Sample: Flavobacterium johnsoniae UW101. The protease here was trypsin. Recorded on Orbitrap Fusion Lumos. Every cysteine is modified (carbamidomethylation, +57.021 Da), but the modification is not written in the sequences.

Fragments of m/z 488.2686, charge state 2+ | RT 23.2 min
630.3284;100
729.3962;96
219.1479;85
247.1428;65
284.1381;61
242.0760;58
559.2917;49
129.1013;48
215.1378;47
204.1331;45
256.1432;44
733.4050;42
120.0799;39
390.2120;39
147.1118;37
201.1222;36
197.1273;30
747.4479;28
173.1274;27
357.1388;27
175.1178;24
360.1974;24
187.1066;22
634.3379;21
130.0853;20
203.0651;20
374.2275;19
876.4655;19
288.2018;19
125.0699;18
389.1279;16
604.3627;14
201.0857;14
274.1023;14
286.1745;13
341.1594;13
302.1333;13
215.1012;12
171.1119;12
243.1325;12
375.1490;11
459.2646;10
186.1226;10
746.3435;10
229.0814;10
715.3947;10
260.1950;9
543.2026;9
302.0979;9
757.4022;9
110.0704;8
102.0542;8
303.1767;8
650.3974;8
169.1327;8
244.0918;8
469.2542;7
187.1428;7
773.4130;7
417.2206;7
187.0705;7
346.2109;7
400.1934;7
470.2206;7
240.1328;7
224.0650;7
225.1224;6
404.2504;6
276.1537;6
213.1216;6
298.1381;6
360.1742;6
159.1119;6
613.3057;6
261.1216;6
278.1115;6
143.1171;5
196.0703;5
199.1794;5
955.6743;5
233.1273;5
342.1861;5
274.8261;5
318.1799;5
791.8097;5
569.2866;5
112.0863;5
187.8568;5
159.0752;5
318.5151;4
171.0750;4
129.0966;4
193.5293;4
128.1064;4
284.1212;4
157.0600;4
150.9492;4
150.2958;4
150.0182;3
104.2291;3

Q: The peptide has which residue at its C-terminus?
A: Arginine [R].

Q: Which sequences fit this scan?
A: VFVAAANQR (0.99)

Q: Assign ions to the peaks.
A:
- Imm-R-NH3, 112.0863
- Imm-F, 120.0799
- y1, 175.1178
- a2, 219.1479
- b2, 247.1428
- y2, 303.1767
- FVA internal, 318.1799
- b3, 346.2109
- y3-NH3, 400.1934
- y3, 417.2206
- y5, 559.2917
- y6-NH3, 613.3057
- y6, 630.3284
- y7, 729.3962
- y8, 876.4655

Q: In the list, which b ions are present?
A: b2 and b3.

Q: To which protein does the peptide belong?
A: Holliday junction branch migration complex subunit RuvB (ruvB, A5FJE5), residues 43 to 51.

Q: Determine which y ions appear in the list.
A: y1, y2, y3, y5, y6, y7 and y8.